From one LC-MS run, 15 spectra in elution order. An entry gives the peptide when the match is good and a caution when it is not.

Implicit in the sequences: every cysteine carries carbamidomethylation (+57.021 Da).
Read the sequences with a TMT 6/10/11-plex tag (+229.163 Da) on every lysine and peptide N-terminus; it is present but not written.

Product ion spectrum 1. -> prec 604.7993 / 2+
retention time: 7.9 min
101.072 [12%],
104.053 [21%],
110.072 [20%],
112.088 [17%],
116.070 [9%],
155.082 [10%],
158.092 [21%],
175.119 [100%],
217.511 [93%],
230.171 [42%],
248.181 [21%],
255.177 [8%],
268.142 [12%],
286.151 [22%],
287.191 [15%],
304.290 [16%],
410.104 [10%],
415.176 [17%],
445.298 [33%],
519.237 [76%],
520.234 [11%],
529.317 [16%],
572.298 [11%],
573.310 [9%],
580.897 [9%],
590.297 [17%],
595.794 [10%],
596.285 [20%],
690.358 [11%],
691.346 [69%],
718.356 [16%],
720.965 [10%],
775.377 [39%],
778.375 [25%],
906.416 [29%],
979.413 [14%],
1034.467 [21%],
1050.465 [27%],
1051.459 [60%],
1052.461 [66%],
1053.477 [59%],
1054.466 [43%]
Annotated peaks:
101.07 → Q immonium
104.05 → M immonium
112.09 → R-NH3 immonium
158.09 → y1-NH3
175.12 → y1
230.17 → cleaved tag
286.15 → y2-NH3
287.19 → b1
590.30 → b4
595.79 → p-H2O^2
596.29 → p-NH3^2
690.36 → a5
718.36 → b5
775.38 → b6
906.42 → b7
1034.47 → b8
Candidates:
1. GESSQGMQR 85%
2. anything else 15%
Error: +1.8 ppm
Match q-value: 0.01
Observed mass: 1207.584 Da
Order taken from the database: E2-S4

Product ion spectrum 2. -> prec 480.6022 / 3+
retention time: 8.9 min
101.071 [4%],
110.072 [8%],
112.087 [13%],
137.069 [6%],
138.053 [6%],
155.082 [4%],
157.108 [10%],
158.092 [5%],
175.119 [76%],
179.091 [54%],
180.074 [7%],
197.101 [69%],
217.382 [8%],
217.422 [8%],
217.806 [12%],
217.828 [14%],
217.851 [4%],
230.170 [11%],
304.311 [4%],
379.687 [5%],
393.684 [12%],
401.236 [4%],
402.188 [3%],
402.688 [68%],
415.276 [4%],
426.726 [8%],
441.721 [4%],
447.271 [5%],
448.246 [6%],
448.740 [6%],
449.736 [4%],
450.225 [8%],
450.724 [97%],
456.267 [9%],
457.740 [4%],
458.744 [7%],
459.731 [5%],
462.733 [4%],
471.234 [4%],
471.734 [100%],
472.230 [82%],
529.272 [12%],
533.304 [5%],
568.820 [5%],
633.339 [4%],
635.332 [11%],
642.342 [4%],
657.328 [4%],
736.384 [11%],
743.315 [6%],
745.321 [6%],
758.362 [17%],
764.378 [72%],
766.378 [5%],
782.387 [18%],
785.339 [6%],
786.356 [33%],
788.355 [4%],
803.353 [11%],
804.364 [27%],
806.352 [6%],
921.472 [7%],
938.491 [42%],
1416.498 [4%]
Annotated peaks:
101.07 → Q immonium
112.09 → R-NH3 immonium
157.11 → y1-H2O
158.09 → y1-NH3
175.12 → y1
230.17 → cleaved tag
456.27 → b6^2
529.27 → y5
533.30 → b8^2
568.82 → b9^2
633.34 → b10^2
657.33 → y6
Candidates:
1. RPNSVQPGAER 35%
2. anything else 65%
Observed mass: 1438.785 Da

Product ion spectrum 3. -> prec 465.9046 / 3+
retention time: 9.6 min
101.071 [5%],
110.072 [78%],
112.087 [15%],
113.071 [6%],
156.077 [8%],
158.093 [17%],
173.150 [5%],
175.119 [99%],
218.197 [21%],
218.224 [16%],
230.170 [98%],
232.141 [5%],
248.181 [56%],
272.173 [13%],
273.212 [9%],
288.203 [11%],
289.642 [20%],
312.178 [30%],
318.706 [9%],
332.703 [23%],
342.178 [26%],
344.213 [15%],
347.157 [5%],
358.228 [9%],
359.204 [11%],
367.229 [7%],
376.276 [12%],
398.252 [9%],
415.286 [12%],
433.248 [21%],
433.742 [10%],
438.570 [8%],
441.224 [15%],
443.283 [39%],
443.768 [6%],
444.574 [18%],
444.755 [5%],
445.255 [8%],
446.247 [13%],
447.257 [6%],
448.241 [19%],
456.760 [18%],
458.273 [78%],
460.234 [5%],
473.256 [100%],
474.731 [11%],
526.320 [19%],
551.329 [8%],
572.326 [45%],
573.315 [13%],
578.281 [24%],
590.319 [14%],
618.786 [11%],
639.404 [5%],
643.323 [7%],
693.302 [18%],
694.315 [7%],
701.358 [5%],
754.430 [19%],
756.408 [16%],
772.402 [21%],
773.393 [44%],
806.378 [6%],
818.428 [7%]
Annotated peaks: no ion series assigned
Candidates: no reliable match
Observed mass: 1394.692 Da

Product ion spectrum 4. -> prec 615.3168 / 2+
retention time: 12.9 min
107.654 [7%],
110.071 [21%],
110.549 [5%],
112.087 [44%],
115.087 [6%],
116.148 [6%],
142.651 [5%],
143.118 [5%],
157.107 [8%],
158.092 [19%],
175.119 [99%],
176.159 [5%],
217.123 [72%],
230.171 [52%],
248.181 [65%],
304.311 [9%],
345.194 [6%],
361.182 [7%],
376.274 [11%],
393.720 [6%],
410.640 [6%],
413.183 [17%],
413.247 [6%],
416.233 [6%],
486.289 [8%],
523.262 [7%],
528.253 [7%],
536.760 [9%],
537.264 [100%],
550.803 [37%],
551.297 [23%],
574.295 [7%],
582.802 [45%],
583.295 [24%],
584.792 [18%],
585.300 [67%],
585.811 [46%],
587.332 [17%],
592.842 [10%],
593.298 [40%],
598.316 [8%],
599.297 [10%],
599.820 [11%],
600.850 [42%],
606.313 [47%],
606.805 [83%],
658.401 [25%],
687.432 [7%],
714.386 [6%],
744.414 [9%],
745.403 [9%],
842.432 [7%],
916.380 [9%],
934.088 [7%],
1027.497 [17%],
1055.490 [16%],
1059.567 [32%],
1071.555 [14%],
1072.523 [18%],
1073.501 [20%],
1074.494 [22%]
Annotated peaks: no ion series assigned
Candidates: unidentified
Observed mass: 1228.619 Da

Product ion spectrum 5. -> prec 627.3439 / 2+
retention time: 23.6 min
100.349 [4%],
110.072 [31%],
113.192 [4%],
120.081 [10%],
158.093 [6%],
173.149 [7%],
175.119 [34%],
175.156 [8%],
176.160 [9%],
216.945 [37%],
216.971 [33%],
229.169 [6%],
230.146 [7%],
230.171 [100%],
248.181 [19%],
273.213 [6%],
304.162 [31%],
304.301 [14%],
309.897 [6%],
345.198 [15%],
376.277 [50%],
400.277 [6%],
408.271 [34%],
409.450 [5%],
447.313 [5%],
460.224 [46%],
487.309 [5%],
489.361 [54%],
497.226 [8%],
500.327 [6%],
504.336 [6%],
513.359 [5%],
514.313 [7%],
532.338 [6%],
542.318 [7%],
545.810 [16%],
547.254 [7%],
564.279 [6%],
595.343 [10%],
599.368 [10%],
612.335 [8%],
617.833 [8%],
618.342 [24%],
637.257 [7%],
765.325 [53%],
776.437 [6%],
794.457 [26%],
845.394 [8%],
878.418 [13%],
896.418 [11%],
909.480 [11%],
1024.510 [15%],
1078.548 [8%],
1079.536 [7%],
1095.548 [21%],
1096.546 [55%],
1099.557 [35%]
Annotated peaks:
230.17 → cleaved tag
345.20 → b1
376.28 → y1
489.36 → y2
547.25 → b3
618.34 → p-H2O^2
765.33 → b5
878.42 → b6
909.48 → y6
Candidates:
1. DSDMSIK 25%
2. DDSMSIK 10%
3. anything else 65%
Two adjacent residues could be the other way round.
Observed mass: 1252.673 Da

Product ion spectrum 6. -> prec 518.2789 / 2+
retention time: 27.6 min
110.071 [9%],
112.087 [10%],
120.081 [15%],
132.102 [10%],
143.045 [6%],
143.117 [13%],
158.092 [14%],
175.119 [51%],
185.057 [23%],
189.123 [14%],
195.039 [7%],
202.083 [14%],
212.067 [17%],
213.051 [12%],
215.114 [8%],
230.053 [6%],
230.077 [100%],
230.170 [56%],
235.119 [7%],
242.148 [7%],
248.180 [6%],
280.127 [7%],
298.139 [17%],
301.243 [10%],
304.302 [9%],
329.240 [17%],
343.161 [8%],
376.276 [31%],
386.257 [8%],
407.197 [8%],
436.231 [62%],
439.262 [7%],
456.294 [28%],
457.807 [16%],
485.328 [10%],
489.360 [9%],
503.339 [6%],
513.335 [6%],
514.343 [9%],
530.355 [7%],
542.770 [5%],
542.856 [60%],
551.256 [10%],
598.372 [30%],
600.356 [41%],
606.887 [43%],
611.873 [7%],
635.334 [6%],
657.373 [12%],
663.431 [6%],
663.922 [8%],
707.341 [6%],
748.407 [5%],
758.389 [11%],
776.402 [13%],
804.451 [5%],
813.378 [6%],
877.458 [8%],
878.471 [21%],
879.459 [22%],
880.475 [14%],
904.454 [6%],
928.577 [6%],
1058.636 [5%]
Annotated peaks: no ion series assigned
Candidates: no reliable match
Observed mass: 1034.543 Da

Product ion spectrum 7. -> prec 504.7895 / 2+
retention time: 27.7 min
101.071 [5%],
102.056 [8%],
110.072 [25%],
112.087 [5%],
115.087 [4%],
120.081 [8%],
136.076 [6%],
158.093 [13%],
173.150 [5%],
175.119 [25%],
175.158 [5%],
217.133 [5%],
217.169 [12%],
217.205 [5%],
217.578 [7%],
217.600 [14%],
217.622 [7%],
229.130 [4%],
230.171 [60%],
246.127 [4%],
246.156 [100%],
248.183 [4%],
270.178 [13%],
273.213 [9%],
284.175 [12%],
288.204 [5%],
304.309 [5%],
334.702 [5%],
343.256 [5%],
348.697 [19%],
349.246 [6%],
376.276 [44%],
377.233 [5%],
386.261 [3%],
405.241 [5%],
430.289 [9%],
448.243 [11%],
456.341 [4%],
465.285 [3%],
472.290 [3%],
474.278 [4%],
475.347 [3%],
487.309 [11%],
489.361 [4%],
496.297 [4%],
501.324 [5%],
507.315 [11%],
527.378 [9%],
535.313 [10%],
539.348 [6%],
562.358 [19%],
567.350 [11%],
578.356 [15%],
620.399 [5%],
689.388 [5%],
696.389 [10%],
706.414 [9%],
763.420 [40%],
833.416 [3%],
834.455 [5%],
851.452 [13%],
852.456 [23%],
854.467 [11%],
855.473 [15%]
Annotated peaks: no ion series assigned
Candidates: unidentified
Observed mass: 1007.564 Da

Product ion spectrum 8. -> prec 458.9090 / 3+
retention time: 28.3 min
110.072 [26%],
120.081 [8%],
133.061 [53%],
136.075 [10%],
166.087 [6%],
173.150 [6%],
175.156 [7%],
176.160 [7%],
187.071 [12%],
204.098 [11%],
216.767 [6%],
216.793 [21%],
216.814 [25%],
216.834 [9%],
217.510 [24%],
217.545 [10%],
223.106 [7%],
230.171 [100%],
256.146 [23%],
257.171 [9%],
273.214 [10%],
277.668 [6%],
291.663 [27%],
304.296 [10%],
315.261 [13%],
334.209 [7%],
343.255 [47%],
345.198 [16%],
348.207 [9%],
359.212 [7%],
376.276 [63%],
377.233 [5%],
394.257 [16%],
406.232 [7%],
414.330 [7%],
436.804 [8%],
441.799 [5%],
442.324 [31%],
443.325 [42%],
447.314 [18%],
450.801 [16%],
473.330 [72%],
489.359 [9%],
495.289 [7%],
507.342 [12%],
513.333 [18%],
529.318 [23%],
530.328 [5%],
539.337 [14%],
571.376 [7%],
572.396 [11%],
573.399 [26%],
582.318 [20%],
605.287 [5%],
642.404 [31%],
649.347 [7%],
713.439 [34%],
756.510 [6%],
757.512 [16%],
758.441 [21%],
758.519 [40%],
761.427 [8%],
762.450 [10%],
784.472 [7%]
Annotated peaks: no ion series assigned
Candidates: none found
Observed mass: 1373.705 Da

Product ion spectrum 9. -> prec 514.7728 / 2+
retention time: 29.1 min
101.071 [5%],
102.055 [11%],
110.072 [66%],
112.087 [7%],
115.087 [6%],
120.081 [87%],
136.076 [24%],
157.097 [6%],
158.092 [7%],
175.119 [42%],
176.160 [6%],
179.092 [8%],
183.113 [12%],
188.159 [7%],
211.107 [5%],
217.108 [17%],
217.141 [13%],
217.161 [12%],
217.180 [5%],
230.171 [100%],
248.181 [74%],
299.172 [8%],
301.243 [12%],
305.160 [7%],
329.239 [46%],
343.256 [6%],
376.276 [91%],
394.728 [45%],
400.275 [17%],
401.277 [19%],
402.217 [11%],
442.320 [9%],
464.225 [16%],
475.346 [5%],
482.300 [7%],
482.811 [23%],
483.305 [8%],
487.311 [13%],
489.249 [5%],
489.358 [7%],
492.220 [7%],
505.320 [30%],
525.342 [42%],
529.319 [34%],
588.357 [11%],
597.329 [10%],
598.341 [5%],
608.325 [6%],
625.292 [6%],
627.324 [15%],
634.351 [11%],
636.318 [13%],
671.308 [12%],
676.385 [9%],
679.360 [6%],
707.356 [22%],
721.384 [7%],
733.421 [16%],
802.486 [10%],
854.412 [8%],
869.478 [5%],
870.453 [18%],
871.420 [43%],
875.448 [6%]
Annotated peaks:
112.09 → R-NH3 immonium
120.08 → F immonium
158.09 → y1-NH3
175.12 → y1
230.17 → cleaved tag
305.16 → y2-NH3
402.22 → b2
489.25 → b3
608.33 → a4
627.32 → y5
636.32 → b4
679.36 → a5
707.36 → b5
Candidates:
1. GDSFAFR 65%
2. anything else 35%
Observed mass: 1027.531 Da

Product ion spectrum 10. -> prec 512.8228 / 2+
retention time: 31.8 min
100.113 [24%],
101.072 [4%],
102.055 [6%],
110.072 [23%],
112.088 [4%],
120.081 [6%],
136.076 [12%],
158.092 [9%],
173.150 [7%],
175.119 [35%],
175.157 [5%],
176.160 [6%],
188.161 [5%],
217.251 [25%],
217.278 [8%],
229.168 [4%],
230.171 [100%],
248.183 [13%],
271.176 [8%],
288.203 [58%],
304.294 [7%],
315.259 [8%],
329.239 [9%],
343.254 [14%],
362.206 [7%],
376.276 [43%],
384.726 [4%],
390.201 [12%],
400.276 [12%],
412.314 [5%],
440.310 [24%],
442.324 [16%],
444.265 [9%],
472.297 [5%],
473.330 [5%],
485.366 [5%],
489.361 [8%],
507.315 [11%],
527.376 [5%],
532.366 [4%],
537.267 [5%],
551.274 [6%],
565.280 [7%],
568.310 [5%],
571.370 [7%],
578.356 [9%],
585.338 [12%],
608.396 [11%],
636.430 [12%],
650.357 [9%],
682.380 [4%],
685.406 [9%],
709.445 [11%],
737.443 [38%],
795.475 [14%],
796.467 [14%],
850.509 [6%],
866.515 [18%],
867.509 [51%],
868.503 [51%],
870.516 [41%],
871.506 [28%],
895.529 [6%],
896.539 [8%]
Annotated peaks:
102.06 → E immonium
112.09 → R-NH3 immonium
158.09 → y1-NH3
175.12 → y1
230.17 → cleaved tag
271.18 → y2-NH3
288.20 → y2
412.31 → a2
440.31 → b2
568.31 → y5-NH3
585.34 → y5
608.40 → b4
709.45 → a5
737.44 → b5
Candidates:
1. PLPAELR 35%
2. anything else 65%
Observed mass: 1023.631 Da

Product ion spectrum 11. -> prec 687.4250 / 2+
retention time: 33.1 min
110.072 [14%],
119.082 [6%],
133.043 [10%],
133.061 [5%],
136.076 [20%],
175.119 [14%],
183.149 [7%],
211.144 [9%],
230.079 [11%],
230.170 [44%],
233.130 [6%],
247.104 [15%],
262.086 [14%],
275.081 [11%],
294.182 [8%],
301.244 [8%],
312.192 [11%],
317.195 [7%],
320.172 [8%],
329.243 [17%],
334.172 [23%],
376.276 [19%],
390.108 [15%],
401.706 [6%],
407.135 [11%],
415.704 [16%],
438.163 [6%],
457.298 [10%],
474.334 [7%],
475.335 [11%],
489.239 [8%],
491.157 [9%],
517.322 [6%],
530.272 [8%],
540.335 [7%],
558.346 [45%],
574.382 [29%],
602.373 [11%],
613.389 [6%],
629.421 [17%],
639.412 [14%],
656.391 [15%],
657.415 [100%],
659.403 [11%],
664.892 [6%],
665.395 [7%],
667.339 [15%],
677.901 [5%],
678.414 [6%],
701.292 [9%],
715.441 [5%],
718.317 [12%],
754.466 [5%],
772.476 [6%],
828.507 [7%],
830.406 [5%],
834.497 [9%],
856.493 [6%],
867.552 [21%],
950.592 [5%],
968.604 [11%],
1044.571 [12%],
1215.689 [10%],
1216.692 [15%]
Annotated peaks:
230.17 → cleaved tag
376.28 → y1
602.37 → y3
678.41 → p-H2O^2
754.47 → b5-H2O
772.48 → b5
Candidates:
1. QTSILPEK 35%
2. anything else 65%
Observed mass: 1372.835 Da

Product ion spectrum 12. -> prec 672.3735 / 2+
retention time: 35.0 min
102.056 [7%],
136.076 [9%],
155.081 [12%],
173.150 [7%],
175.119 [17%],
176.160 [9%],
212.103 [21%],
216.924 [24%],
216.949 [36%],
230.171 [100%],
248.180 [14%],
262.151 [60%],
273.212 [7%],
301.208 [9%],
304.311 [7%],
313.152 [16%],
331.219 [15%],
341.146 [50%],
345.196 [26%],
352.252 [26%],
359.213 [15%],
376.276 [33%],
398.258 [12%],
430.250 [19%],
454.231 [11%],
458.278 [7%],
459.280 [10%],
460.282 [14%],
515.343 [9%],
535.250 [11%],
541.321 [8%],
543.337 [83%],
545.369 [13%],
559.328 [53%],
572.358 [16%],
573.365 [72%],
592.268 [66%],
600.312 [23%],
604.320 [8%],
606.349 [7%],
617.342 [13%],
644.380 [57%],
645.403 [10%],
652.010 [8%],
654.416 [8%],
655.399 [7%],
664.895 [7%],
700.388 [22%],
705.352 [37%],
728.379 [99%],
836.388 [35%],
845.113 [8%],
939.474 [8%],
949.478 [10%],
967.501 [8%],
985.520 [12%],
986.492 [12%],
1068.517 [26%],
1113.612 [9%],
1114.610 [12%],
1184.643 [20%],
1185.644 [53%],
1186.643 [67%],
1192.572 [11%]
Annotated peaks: no ion series assigned
Candidates: no confident match
Observed mass: 1342.732 Da
Seems to contain ions of: DPTGQPGGELMLGGTDSR (3+, m/z 673.00): y1 175.12, y2 262.15, y5 535.25, y6 592.27, y7 705.35, b5 728.38, y8 836.39, b8 939.47, y9 949.48, b9 1068.52

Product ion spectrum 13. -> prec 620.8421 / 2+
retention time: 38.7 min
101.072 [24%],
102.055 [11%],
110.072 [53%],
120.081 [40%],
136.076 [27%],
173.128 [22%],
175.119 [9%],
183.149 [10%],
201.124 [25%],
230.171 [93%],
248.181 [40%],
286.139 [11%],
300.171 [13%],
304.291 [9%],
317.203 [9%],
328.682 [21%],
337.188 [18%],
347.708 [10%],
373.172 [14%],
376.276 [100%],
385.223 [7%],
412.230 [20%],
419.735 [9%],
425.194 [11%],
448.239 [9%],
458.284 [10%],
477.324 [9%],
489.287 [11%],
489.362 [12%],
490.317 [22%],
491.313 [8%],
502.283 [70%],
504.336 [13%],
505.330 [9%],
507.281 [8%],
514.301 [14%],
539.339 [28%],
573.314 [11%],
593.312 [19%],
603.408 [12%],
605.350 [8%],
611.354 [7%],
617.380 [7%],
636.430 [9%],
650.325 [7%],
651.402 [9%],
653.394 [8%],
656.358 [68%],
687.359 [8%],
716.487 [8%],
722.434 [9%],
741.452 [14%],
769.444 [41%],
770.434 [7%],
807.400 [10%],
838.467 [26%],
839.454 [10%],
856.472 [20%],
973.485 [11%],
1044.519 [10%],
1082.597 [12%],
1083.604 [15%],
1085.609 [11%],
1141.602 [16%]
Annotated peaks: no ion series assigned
Candidates: not identified
Observed mass: 1239.670 Da

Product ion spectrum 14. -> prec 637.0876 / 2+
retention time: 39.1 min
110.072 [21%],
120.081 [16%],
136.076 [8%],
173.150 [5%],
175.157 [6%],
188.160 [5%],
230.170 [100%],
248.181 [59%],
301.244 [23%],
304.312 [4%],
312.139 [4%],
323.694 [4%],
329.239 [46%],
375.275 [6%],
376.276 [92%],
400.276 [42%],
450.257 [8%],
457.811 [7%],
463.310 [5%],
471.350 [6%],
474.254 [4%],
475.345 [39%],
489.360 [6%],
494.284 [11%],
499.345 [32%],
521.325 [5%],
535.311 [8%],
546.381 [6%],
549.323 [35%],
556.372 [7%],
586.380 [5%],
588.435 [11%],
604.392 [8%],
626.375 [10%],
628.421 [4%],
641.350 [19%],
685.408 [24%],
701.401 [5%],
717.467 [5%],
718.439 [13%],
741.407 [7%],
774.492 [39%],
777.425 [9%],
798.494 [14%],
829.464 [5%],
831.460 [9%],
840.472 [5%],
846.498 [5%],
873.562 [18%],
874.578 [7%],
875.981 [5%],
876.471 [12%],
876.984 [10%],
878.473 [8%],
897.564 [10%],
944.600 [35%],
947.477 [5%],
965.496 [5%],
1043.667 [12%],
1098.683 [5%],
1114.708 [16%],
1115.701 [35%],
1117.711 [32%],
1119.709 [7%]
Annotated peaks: no ion series assigned
Candidates: no confident match
Observed mass: 1272.161 Da

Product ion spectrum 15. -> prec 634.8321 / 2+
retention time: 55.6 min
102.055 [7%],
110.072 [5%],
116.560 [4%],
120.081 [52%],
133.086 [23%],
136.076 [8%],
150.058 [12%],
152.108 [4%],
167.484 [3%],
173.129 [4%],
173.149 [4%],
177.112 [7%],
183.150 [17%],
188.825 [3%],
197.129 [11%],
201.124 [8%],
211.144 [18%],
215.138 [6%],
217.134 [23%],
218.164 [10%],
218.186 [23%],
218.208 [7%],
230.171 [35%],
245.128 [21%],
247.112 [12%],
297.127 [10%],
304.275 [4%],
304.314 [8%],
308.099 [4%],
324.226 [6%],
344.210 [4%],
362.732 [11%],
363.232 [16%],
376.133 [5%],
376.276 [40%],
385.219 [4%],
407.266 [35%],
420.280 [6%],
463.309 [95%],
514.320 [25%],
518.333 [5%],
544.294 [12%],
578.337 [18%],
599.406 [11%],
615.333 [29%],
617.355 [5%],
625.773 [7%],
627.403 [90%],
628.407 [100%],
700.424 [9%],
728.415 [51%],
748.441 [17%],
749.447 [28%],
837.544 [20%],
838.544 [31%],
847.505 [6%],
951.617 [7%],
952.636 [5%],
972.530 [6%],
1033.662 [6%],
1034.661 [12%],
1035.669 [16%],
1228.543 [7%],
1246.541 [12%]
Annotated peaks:
102.06 → E immonium
230.17 → cleaved tag
344.21 → b1
376.28 → y1
463.31 → y2
578.34 → y3
Candidates:
1. NM[Oxidation]AEDSK 40%
2. anything else 60%
Observed mass: 1267.650 Da
Likely interfering peptide: NLGIPILTVLGDSK (3+, m/z 633.40): b3 514.32, b4 627.40, y5 748.44, b6 837.54, y6 847.51

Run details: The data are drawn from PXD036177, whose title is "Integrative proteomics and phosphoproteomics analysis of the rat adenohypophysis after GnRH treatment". The sample was sourced from Rattus norvegicus. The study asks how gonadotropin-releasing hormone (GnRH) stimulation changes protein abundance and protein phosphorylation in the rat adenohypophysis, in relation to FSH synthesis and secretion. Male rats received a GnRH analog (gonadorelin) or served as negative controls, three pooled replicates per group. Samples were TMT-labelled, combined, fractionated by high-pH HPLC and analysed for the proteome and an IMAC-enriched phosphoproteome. Experimental condition: material: adenohypophysis; multiplexed conditions: negative control and GnRH (gonadorelin) treated. Protein digestion was performed with trypsin. How were the spectra acquired? On Q Exactive HF, using HCD.